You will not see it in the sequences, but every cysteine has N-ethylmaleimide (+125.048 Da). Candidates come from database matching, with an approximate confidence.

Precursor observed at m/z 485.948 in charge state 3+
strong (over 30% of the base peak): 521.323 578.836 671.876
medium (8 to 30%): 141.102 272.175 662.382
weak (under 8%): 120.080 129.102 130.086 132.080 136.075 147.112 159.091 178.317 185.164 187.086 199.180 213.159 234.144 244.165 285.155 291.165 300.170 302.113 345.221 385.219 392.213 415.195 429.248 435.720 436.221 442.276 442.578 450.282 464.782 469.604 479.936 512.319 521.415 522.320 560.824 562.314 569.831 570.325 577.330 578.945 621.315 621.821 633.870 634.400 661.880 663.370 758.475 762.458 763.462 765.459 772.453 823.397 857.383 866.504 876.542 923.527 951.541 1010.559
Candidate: LWDLRPLGLTGSK
Match confidence: confident
Formula: C67H110N18O18 | Intensity explained: 69% | Bond coverage: 11 of 12 | Neutral mass: 1454.822 Da | Peptide ends: one end was not made by the enzyme
Fragment annotation:
  147.11 y1
  234.14 y2
  291.17 y3
  392.21 y4
  562.31 y6
  772.45 y8
  464.78 y9²⁺
  521.32 y10²⁺
  578.84 y11²⁺
  671.88 y12²⁺
  300.17 b2
  415.20 b3
  951.54 b8
  129.10 y1-H2O
  130.09 y1-NH3
  512.32 y10-H2O²⁺
  569.83 y11-H2O²⁺
  570.33 y11-NH3²⁺
  663.37 y12-NH3²⁺
  272.18 a2
  302.11 internal WD
  385.22 internal DLR
  159.09 immonium W

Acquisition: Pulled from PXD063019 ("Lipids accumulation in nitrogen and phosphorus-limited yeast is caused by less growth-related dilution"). The study's record names Yarrowia lipolytica and Rhodotorula toruloides. Sample details: strain: IFO0880; material: cells; method: label-free data-dependent acquisition, Orbitrap Fusion Lumos. Digest: trypsin. Acquired with HCD fragmentation.